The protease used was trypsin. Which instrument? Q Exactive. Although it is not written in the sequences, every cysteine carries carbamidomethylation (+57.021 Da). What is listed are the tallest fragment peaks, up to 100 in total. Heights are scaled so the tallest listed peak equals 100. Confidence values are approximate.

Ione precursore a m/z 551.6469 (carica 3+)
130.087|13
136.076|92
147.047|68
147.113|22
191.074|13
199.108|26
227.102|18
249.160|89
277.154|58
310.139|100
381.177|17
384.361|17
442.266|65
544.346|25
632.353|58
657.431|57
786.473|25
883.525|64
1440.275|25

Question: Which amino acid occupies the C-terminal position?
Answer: The residue is lysine (K).

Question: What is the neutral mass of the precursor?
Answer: 1651.919 Da, i.e. (m/z − 1.00728) × 3.

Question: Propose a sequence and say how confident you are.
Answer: YLLPPDAPELVQAVK
Assignment confidence: 99%

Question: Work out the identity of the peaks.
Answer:
130.087	y1-NH3
136.076	immonium Y
147.113	y1
199.108	internal-PE-CO
227.102	internal-PE
249.160	a2
277.154	b2
310.139	internal-PPD
381.177	internal-PPDA
442.266	y8^2+
544.346	y5
632.353	y12^2+
657.431	y6
786.473	y7
883.525	y8